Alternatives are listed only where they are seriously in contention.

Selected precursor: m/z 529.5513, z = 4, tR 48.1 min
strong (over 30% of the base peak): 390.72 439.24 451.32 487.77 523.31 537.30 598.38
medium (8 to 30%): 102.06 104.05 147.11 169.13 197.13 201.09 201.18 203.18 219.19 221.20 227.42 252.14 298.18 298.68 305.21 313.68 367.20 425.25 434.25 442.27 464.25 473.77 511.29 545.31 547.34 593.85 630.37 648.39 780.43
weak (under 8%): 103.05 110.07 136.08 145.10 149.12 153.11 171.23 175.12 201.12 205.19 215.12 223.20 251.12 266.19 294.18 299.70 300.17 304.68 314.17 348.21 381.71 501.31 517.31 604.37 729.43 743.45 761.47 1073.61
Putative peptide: (itraq8)-HSPPGPPVLAEMFK(itraq8), high, 99%
Modifications: an iTRAQ 8-plex tag on the N-terminus and an iTRAQ 8-plex tag on K14
Elemental formula: C84[13C]14H155N23[15N]2O24S
Monoisotopic mass: 2114.1808 Da
Intensity explained: 62%
Bonds covered: 10 of 13
Protein: Obscurin-like protein 1 (OBSL1, A0A452FHZ1)
Protein positions: 506-519
Protein's organism: Capra hircus
Order not fixed by the main ion series: S2-P3, P4-G5, A10-E11
Fragment ions: 102.06: E immonium, 104.05: M immonium, 110.07: H immonium, 169.13: internal PV-CO, 197.13: internal PV, 201.09: internal AE, 252.14: internal PPG, 294.18: internal PPV, 299.70: y_2++, 304.68: b_3-H2O++, 305.21: cleaved tag, 313.68: b_3++, 314.17: internal LAE, 381.71: b_5-H2O++, 390.72: b_5++, 439.24: b_6++, 442.27: b_1, 451.32: y_1, 487.77: b_7++, 501.31: a_2, 511.29: b_2-H2O, 537.30: b_8++, 545.31: internal PPGPPV, 593.85: b_9++, 598.38: y_2, 729.43: y_3, 780.43: b_5, 1073.61: b_8

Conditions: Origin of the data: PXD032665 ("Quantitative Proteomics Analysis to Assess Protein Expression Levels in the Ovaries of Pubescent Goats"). Species sampled: Capra hircus. Sample details: strain: Anhui white goat; material: ovary; itraq mix: prepubertal and pubertal ovaries. The protease here was trypsin. The data come from Q Exactive HF.